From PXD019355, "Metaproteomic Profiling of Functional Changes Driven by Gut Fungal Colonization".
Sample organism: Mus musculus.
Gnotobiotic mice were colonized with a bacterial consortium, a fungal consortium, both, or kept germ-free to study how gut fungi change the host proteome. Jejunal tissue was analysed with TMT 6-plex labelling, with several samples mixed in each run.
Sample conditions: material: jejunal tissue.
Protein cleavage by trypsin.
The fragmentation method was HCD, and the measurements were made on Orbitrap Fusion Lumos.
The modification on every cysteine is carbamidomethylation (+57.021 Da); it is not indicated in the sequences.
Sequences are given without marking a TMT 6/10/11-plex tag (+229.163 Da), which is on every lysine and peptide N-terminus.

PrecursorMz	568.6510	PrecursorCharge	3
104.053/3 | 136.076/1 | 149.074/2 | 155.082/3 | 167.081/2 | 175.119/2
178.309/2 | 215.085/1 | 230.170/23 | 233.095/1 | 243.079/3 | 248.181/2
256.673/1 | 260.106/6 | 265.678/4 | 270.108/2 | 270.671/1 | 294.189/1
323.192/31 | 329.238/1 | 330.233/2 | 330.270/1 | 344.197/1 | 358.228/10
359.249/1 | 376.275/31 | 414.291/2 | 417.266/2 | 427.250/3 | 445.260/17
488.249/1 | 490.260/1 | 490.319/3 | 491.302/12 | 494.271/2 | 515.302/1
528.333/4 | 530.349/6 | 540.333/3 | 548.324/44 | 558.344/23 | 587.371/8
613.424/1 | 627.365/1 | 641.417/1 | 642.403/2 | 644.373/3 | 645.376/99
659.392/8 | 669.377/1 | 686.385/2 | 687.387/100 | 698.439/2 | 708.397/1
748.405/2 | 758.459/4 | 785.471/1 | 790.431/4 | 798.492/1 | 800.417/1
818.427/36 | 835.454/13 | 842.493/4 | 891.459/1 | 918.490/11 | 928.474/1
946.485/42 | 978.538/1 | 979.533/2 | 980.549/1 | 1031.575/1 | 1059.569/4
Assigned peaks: y1 +K (376.275), y2 +D (491.302), y3 +G (548.324), y4 +P (645.376), y4²⁺ (323.192), y5 +L (758.459), b1 +Q (358.228), b2 +S (445.260), b3 +I (558.344), b4 +E (687.387), b5 +M (818.427), b6 +Q (946.485), b7 +L (1059.569), y1-NH3 (359.249), y4-H2O (627.365), b2-H2O (427.250), b3-H2O (540.333), b4-H2O (669.377), b5-H2O (800.417), b6-H2O (928.474), a1 (330.233), a2 (417.266), a3 (530.349), a4 (659.392), a5 (790.431), a6 (918.490), a7 (1031.575), internal PG (155.082), internal MQ (260.106), internal PGD (270.108), Imm-M (104.053), tag ion (230.170)
Hits:
1. QSIEMQLPGDK | 99%
Modified residues: only the fixed ones
Theoretical neutral mass: 1702.9330 Da
Explained intensity: 86%
Cleavages seen: 10 of 10
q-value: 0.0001
From protein: Sucrase-isomaltase, intestinal (Mgam, A0A571BF69)
Protein positions: 774-784
Order taken from the database: none